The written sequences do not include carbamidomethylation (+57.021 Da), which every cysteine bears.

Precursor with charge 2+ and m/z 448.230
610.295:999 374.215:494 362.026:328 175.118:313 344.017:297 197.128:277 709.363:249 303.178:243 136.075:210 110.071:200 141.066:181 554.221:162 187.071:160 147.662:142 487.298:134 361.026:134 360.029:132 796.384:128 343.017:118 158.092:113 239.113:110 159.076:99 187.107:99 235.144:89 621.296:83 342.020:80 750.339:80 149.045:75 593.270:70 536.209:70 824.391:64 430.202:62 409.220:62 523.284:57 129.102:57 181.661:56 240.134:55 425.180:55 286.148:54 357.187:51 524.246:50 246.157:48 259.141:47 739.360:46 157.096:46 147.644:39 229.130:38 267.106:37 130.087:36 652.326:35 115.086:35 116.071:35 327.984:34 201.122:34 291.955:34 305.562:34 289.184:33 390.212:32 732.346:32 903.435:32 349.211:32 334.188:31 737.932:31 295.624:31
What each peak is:
y3 +AAK	289.18
y5 +AY	523.28
y6 +E	652.33
y7 +S	739.36
y8 +G	796.38
b2 +VG	157.10
y1-NH3	130.09
y2-NH3	201.12
a2	129.10
Y immonium	136.08
ID: VGSEAYAAK (good)
PTMs: none; Calculated monoisotopic mass: 894.4447 Da; Share of listed intensity explained: 9%; Backbone bonds with an ion: 5 of 8; Precursor neutral mass: 894.445 Da

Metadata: The sample material stems from Mycobacterium tuberculosis H37Rv. For digestion, trypsin was used. Mass spectrometer used: Orbitrap Eclipse.